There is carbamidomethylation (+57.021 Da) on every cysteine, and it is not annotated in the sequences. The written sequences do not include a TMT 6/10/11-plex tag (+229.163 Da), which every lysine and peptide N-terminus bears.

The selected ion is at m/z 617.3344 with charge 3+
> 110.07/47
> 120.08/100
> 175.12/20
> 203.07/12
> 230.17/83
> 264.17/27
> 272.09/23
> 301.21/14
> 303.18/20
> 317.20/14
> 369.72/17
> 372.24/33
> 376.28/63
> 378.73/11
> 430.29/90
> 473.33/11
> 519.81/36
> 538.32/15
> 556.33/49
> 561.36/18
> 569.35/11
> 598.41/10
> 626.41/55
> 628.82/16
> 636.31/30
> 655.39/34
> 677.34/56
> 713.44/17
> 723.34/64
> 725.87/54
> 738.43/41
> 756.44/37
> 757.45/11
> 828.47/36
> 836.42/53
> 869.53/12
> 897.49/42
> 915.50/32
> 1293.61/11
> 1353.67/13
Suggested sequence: SLPVSDSVLSGFEQR (99%)
Modifications: only the fixed ones | Chemical formula: C78[13C]4H133N20[15N]O27 | Calculated mass: 1848.9784 Da | Precursor mass error: +1.6 ppm | Matched intensity: 51% | Bond coverage: 11 of 14 | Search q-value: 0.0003 | From protein: Complement component C8 gamma chain (C8G, P07360) | Protein positions: 154-168 | Organism: Homo sapiens
Ion assignments: imm(F) 120.08, b2 430.29, cleaved tag 230.17, y6 723.34, b4 626.41, y7 836.42, b7-18 897.49, b6 828.47, b7 915.50, y5 636.31, y2 303.18, y1 175.12, b5 713.44, b1 317.20, internal SD 203.07, a4 598.41

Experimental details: The sample is from Homo sapiens. Sample details: material: vitreous humor. The proteins were cleaved with trypsin. Setup: Orbitrap Exploris 480, HCD.